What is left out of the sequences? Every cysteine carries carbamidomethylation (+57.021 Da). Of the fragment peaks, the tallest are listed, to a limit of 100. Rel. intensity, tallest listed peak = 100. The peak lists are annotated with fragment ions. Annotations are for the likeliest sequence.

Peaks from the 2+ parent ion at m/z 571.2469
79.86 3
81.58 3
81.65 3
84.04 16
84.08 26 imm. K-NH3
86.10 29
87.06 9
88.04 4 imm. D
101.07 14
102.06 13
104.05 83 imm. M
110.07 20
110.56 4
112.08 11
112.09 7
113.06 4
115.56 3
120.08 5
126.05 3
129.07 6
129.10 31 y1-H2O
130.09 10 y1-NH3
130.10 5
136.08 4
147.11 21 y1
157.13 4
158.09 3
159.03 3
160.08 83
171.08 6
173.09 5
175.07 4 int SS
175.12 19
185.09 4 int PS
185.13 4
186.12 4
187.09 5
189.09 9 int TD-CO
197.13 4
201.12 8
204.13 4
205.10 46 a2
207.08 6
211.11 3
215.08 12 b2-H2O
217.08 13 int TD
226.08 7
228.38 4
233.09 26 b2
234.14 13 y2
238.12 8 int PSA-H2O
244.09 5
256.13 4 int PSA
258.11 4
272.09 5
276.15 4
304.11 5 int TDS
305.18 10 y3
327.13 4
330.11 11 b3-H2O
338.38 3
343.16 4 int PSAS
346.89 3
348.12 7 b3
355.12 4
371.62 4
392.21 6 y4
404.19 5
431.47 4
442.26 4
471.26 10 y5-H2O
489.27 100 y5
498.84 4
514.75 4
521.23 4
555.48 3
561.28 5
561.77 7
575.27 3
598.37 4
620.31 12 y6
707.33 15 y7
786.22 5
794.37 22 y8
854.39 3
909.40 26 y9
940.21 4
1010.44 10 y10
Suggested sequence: MTDSSMPSASK
Match confidence: secure
Lower-ranked matches: none in contention
Monoisotopic mass: 1140.4791 Da | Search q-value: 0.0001 | Source protein: Myosin, heavy chain 11a, smooth muscle (MYH11, A0A671WNR2) | Residues whose order the peaks leave open: none

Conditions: The sample was obtained from Sparus aurata. Label-free shotgun proteomics of gilthead seabream liver to characterise the hepatic stress response. Three separate trials (overcrowding, repeated net handling with air exposure, and hypoxia) each compared a control group with a challenged group in triplicate tanks, with two fish sampled per tank. Conditions of this sample: material: liver; trial: overcrowding; time: 54 days. Proteolysis was carried out with trypsin. Instrument: Q Exactive.